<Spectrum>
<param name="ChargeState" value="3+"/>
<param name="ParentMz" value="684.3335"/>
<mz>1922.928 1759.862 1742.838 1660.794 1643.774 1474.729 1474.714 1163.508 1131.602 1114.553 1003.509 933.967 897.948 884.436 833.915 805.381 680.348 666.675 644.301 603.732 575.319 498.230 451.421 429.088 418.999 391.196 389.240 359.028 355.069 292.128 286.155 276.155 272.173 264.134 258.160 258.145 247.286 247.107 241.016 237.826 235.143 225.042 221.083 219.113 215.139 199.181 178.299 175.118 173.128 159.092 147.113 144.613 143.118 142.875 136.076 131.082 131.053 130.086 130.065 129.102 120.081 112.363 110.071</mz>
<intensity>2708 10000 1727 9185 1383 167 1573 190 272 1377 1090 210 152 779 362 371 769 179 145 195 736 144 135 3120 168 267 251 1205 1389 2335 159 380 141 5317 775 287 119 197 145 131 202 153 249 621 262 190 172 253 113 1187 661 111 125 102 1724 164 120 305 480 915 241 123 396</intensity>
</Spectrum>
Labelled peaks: 147.113 y_1 +K, 276.155 y_2 +E, 389.240 y_3 +L, 575.319 y_4 +W, 1003.509 y_8, 1131.602 y_9 +K, 680.348 y_11++ +NN, 1474.714 y_12 +D, 1660.794 y_13 +W, 1759.862 y_14 +V, 1922.928 y_15 +Y, 292.128 b_2 +[Carbamidomethyl]-AY, 391.196 b_3 +V, 1163.508 b_9, 129.102 y_1-H2O, 130.086 y_1-NH3, 258.145 y_2-H2O, 1643.774 y_13-NH3, 1742.838 y_14-NH3, 264.134 a_2, 258.160 internal VW-CO, 286.155 internal VW, 136.076 immonium Y, 159.092 immonium W
Proposed sequence: [Carbamidomethyl]-AYVWDNNKDLAEWLEK
P(correct): 85%
Theoretical neutral mass: 2049.9796 Da; Error: -0.5 ppm; Matched intensity: 75%; Backbone bonds with an ion: 12 of 15; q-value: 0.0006; Measured neutral mass: 2049.979 Da

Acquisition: The material is from Homo sapiens. Experimental condition: strain: Jurkat T cells with Raji B cells; material: cell lysate; extract: Strep-Tactin affinity purification of PD-1 complexes. The peptides come from proteins digested with trypsin. Measured on Orbitrap Fusion Lumos. These are deconvoluted peaks, so an ion of higher charge, the precursor included, can appear at its 1+ m/z.